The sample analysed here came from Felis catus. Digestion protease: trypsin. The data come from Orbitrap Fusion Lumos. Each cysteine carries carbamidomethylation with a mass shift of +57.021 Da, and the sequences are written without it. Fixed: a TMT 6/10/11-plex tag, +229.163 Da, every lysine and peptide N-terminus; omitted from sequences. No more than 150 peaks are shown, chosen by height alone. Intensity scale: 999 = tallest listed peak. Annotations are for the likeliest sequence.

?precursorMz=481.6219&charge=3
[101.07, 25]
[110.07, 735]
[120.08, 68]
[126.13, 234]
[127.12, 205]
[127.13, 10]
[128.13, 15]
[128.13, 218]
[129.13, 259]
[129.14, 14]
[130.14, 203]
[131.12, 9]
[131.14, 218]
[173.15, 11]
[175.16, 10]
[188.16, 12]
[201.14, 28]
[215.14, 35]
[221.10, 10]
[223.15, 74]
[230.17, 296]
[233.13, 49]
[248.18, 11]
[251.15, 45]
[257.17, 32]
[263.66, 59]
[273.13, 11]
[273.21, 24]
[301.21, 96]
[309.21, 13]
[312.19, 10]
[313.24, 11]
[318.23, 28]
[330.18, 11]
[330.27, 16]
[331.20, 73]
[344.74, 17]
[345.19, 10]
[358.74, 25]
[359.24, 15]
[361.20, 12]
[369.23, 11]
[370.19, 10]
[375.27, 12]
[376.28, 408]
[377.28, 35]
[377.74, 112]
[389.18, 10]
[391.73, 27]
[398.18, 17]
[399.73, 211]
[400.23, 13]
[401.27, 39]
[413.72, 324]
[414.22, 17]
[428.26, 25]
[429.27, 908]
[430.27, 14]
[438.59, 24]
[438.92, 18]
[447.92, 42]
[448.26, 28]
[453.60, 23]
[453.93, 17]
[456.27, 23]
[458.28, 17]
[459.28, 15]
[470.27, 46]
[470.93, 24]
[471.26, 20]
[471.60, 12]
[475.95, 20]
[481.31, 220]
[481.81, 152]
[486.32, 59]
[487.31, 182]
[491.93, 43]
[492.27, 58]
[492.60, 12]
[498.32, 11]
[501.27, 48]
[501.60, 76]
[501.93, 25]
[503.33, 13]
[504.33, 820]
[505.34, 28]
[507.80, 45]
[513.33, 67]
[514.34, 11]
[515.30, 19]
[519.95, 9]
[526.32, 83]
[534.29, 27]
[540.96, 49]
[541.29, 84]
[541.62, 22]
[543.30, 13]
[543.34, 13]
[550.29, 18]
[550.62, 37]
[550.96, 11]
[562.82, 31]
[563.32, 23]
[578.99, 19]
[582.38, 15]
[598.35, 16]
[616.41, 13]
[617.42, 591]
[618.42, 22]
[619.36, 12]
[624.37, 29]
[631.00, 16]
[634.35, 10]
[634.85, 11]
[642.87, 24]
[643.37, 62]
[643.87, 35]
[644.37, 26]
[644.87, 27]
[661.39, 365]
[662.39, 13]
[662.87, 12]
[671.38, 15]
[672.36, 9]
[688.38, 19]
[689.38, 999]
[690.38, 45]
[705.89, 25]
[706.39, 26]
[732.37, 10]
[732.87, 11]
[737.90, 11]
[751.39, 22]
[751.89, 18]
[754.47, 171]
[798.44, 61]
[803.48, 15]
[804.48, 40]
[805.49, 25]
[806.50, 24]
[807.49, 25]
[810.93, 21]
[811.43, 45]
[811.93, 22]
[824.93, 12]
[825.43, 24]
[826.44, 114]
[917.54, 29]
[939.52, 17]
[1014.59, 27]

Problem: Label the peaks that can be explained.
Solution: 101.07 [imm. Q] | 110.07 [imm. H] | 126.13 [reporter] | 127.12 [reporter] | 127.13 [reporter] | 128.13 [reporter] | 128.13 [reporter] | 129.13 [reporter] | 129.14 [reporter] | 130.14 [reporter] | 131.14 [reporter] | 223.15 [HI-CO internal] | 230.17 [tag ion] | 251.15 [HI internal] | 273.21 [a1] | 301.21 [b1] | 309.21 [y3++] | 369.23 [y4-NH3++] | 376.28 [y1] | 377.28 [y1 isotope] | 377.74 [y4++] | 389.18 [QPY internal] | 398.18 [PYH internal] | 401.27 [a2] | 413.72 [b5++] | 414.22 [b5++ isotope] | 429.27 [b2] | 430.27 [b2 isotope] | 459.28 [y5++] | 470.27 [b6++] | 475.95 [prec-NH3+++] | 486.32 [y2-H2O] | 487.31 [y2-NH3] | 498.32 [a3] | 504.33 [y2] | 505.34 [y2 isotope] | 507.80 [y6++] | 526.32 [b3] | 534.29 [b7++] | 563.32 [y7-NH3++] | 617.42 [y3] | 618.42 [y3 isotope] | 661.39 [a4] | 662.39 [a4 isotope] | 671.38 [b4-H2O] | 672.36 [b4-NH3] | 689.38 [b4] | 690.38 [b4 isotope] | 754.47 [y4] | 798.44 [a5] | 826.44 [b5] | 917.54 [y5] | 939.52 [b6] | 1014.59 [y6]

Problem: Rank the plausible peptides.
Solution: AQPYHIQK
Assignment confidence: 0.99

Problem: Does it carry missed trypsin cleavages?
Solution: No missed cleavages.